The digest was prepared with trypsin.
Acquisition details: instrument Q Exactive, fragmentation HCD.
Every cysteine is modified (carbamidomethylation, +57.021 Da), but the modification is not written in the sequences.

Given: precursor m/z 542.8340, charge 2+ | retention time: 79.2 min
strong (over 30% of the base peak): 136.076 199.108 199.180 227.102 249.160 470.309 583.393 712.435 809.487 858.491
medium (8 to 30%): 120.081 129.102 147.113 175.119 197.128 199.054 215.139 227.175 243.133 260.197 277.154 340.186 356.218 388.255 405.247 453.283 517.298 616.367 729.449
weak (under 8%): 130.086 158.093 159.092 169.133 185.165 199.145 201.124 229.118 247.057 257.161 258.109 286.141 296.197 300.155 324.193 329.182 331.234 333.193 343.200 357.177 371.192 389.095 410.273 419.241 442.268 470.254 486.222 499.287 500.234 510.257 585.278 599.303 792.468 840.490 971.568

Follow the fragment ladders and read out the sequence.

Since the precursor at m/z 542.8340 has charge 2+, its neutral mass is 1083.653 Da.

y fragments, read from the C-terminus, starting with one water and one proton (19.018):
y1 147.113: +128.095 = K
y2 260.197: +113.084 = L/I
y3 331.234: +71.037 = A
y4 388.255: +57.021 = G
y5 517.298: +129.043 = E
y6 616.367: +99.069 = V
y7 729.449: +113.082 = L/I
y8 858.491: +129.042 = E
y9 971.568: +113.077 = L/I
Beyond the last y ion, up to the whole peptide (MH+): 113.09 = L/I

b ladder, read from the N-terminal end, beginning with a proton (1.007):
b2 227.175: +226.168 = possibly L/I + L/I
b3 356.218: +129.043 = E

We match the spectrum to IIEIVEGALK, calculated mass 1083.654 Da. Caveat: nothing in these steps tells L from I.

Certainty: very strong
Marked peaks:
- y1-H2O+, 129.102
- y1-NH3+, 130.086
- y1+, 147.113
- a2+, 199.180
- b2+, 227.175
- internal EGA, 258.109
- y2+, 260.197
- internal VEG, 286.141
- y3+, 331.234
- b3+, 356.218
- internal VEGA, 357.177
- internal EGAL, 371.192
- y4+, 388.255
- y5-H2O+, 499.287
- y5+, 517.298
- y6+, 616.367
- y7+, 729.449
- y8-H2O+, 840.490
- y8+, 858.491
- y9+, 971.568